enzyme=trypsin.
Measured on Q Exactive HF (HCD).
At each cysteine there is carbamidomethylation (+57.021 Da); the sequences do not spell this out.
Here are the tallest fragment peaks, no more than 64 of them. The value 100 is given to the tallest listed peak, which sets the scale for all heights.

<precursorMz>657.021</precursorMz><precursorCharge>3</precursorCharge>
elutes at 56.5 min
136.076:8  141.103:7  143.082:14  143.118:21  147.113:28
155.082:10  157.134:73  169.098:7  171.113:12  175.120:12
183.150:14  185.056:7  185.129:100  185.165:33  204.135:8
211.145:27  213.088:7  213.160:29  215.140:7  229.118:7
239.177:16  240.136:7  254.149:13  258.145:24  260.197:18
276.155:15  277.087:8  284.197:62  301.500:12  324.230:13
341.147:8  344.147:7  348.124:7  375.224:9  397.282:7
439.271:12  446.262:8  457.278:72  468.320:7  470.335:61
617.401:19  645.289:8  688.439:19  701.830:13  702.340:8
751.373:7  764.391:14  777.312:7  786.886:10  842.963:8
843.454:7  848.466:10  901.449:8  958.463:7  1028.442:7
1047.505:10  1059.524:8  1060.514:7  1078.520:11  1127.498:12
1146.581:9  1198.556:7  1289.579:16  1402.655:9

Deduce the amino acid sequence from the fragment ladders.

Since the precursor at m/z 657.021 has charge 3+, its neutral mass is 1968.041 Da.

Take water plus a proton (19.018) as the start and read the y series from the C-terminus:
y1 147.113: +128.095 = K
y2 276.155: +129.042 = E
y3 375.224: +99.069 = V
y4 446.262: +71.038 = A
y(n) 764.391: +318.129 = a gap, left open
y(n) 901.449: +137.058 = H
y(n) 958.463: +57.014 = G
y(n) 1059.524: +101.061 = T
y(n) 1289.579: +230.055 = perhaps D + D
y(n) 1402.655: +113.076 = L/I
Spacing between the final y ion and MH+: 566.39 = a gap, left open

b ions read from the N-terminal end; the starting point is a proton (1.007):
b2 185.129: +184.122 = a gap (could be A + L/I, in either order)
b3 284.197: +99.068 = V
b4 397.282: +113.085 = L/I
b5 468.320: +71.038 = A

Joining the ladders at b 468.320 and y 1402.655: 99.08 = V

Combined: [184.122 Da]VLAVL[230.055 Da]TGH[318.129 Da]AVEK. These steps give only the mass of each gap. Leu and Ile weigh the same, so both are written L.

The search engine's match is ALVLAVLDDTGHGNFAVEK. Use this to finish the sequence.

Gap 184.122 -> AL (184.121)
Gap 230.055 -> DD (230.054)
Gap 318.129 -> GNF (318.133)
Calculated mass 1968.032 Da; observed 1968.041 Da.

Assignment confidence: almost certain, 99%
Peak identities:
mz,ion
143.118,internal AV-CO
147.113,y1
157.134,a2
171.113,internal AV
185.129,b2
185.165,internal LV-CO
213.160,internal LV
229.118,internal LD
258.145,y2-H2O
276.155,y2
284.197,b3
344.147,internal LDD
375.224,y3
397.282,b4
446.262,y4
468.320,b5
645.289,y12(2+)
701.830,y13(2+)
751.373,y14(2+)
764.391,y7
786.886,y15(2+)
901.449,y8
958.463,y9
1059.524,y10
1289.579,y12
1402.655,y13